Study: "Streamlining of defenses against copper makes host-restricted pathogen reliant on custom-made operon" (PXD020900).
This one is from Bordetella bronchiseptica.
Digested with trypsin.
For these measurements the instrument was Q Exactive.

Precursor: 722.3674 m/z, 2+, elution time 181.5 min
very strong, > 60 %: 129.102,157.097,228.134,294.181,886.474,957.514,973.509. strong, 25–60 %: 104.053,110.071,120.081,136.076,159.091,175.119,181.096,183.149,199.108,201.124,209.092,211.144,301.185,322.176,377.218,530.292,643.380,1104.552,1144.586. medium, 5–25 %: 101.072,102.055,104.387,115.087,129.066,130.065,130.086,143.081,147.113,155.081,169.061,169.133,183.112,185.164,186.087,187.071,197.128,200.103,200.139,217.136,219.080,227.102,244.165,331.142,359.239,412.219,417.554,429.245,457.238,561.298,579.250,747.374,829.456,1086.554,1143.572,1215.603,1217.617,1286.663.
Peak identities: Imm-Q (101.072), a(1) (102.055), Imm-M (104.053), y(1)-H2O (129.102), y(1)-NH3 (130.086), y(1) (147.113), Imm-W (159.091), a(2) (199.108), b(2)-H2O (209.092), b(2) (227.102), y(2) (244.165), y(3) (301.185), b(3)-H2O (322.176), internal-SGW (331.142), y(4)-NH3 (412.219), y(4) (429.245), y(5) (530.292), y(6) (643.380), y(7) (829.456), y(8) (886.474), y(9) (973.509), y(10)-H2O (1086.554), y(10) (1104.552), y(11) (1217.617)
Top candidate: EPLMSGWLTQGPK
ID confidence: 0.99
Mods: none
Molecular formula: C65H102N16O19S
Intensity explained: 43%
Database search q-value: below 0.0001
Protein's organism: Bordetella bronchiseptica
Residues whose order the peaks leave open: E1-P2
Probable co-eluting peptide: GVAAGEPLWSDLAR (2+), giving b(2) (157.097), y(1) (175.119), b(3) (228.134), y(3) (359.239), y(5) (561.298), y(6) (747.374), y(8) (957.514), y(10) (1143.572)